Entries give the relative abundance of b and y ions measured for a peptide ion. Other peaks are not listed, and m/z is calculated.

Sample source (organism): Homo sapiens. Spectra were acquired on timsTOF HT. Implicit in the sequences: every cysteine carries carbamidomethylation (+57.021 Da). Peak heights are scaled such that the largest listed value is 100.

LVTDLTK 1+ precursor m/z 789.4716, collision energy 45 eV
361.245:95 "y3"
429.234:58 "b4"
476.271:57 "y4"
542.318:100 "b5"
577.319:57 "y5"
643.366:95 "b6"
676.388:74 "y6"

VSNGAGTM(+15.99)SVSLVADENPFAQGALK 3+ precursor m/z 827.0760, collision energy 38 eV
260.197:30 "y2"
331.234:39 "y3"
358.172:22 "b4"
388.255:25 "y4"
416.240:49 "y8++"
429.209:28 "b5"
473.261:47 "y9++"
486.231:22 "b6"
516.314:34 "y5"
587.278:24 "b7"
587.351:29 "y6"
630.815:66 "y12++"
680.349:29 "y13++"
734.314:52 "b8"
734.420:49 "y7"
780.407:26 "y15++"
821.346:28 "b9"
831.472:100 "y8"
920.414:36 "b10"
945.515:45 "y9"
1007.446:36 "b11"
1074.558:27 "y10"
1120.530:18 "b12"
1189.585:28 "y11"
1190.576:26 "y24++"
1219.599:19 "b13"
1260.622:18 "y12"
1290.636:17 "b14"
1359.690:14 "y13"
1405.663:22 "b15"

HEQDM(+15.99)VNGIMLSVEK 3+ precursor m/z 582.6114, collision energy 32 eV
329.118:37 "b5++"
375.224:28 "y3"
462.256:21 "y4"
464.185:75 "b8++"
510.194:100 "b4"
575.340:17 "y5"
657.230:34 "b5"
706.380:31 "y6"
756.298:23 "b6"
819.464:41 "y7"
990.529:18 "y9"

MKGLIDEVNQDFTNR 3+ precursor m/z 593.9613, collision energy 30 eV
390.210:79 "y3"
430.248:66 "b4"
537.278:100 "y4"
564.790:71 "b10++"
652.305:36 "y5"
658.359:54 "b6"
780.363:52 "y6"
787.402:91 "b7"
886.470:88 "b8"
894.406:50 "y7"

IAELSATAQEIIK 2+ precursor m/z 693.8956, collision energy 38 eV
185.128:5 "b2"
260.197:9 "y2"
314.171:69 "b3"
373.281:8 "y3"
427.255:18 "b4"
502.324:15 "y4"
514.287:6 "b5"
585.324:3 "b6"
630.382:32 "y5"
686.372:7 "b7"
701.419:18 "y6"
757.409:4 "b8"
802.467:56 "y7"
873.504:65 "y8"
885.468:3 "b9"
960.536:100 "y9"
1014.510:3 "b10"
1073.620:45 "y10"
1127.594:5 "b11"
1202.663:23 "y11"
1273.700:3 "y12"

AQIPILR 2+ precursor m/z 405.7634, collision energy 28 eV
200.103:51 "b2"
288.203:16 "y2"
401.287:22 "y3"
498.340:100 "y4"
611.424:51 "y5"

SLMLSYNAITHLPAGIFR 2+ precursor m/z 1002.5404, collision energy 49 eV
332.164:71 "b3"
445.248:61 "b4"
492.293:51 "y4"
660.383:45 "y6"
695.343:49 "b6"
880.423:54 "b8"
910.526:54 "y8"
1011.573:46 "y9"
1195.695:100 "y11"
1309.738:39 "y12"

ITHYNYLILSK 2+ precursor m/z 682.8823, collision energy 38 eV
234.145:56 "y2"
347.229:53 "y3"
352.198:100 "b3"
515.261:37 "b4"
573.397:43 "y5"
629.304:40 "b5"
736.460:27 "y6"
792.367:46 "b6"
850.503:54 "y7"
905.452:47 "b7"
1013.567:80 "y8"
1018.536:27 "b8"
1150.625:47 "y9"

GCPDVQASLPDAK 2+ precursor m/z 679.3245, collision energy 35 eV
430.230:65 "y4"
529.208:67 "b5"
630.346:100 "y6"
701.383:57 "y7"
728.303:64 "b7"
815.335:61 "b8"
829.441:84 "y8"
1043.537:87 "y10"
1140.589:41 "y11"